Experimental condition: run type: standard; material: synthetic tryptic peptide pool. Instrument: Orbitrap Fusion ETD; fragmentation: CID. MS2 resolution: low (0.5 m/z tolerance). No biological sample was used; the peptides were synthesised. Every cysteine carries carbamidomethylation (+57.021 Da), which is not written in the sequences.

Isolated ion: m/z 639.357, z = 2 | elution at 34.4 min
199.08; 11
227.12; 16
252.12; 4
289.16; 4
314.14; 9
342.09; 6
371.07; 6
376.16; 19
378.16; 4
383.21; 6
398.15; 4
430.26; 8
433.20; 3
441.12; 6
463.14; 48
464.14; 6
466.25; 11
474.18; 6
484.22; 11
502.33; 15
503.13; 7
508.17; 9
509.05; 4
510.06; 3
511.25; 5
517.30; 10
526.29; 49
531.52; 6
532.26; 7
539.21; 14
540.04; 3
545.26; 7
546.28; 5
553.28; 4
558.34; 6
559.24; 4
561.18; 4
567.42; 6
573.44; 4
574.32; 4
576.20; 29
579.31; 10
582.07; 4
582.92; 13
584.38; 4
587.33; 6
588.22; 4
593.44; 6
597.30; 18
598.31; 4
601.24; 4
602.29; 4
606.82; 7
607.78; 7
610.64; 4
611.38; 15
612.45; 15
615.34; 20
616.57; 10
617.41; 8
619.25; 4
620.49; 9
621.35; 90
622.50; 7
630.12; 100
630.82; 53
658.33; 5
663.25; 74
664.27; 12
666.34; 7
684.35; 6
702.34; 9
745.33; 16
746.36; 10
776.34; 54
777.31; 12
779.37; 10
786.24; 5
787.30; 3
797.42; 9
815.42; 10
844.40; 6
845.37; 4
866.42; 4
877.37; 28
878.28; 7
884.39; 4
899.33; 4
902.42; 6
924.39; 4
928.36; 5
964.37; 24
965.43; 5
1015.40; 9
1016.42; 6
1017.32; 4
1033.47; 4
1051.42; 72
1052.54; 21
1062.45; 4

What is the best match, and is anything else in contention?
LLSSTLSLSSNR, 99%

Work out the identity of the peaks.
- 199.08: a(2)
- 227.12: b(2)
- 289.16: y(2)
- 314.14: b(3)
- 376.16: y(3)
- 383.21: b(4)-18
- 430.26: y(8)-18^2+
- 463.14: y(4)
- 464.14: y(4) 13C
- 474.18: a(5)
- 484.22: b(5)-18
- 502.33: b(5)
- 517.30: y(10)-18^2+
- 526.29: y(10)^2+
- 576.20: y(5)
- 582.92: y(11)^2+
- 587.33: a(6)
- 597.30: b(6)-18
- 598.31: b(6)-18 13C
- 615.34: b(6)
- 630.12: p-18^2+
- 663.25: y(6)
- 664.27: y(6) 13C
- 684.35: b(7)-18
- 702.34: b(7)
- 776.34: y(7)
- 777.31: y(7) 13C
- 797.42: b(8)-18
- 815.42: b(8)
- 877.37: y(8)
- 878.28: y(8) 13C
- 884.39: b(9)-18
- 902.42: b(9)
- 964.37: y(9)
- 965.43: y(9) 13C
- 1033.47: y(10)-18
- 1051.42: y(10)
- 1052.54: y(10) 13C

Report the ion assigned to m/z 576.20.
The peak at m/z 576.20 comes from y(5), that is, the last 5 residues (LSSNR), charge 1+.

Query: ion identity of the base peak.
At m/z 630.12 the ion is p-18^2+, which denotes the whole peptide after loss of water.

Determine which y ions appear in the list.
y2, y3, y4, y5, y6, y7, y8, y9, y10 and y11.

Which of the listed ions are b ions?
b2, b3, b5, b6, b7, b8 and b9.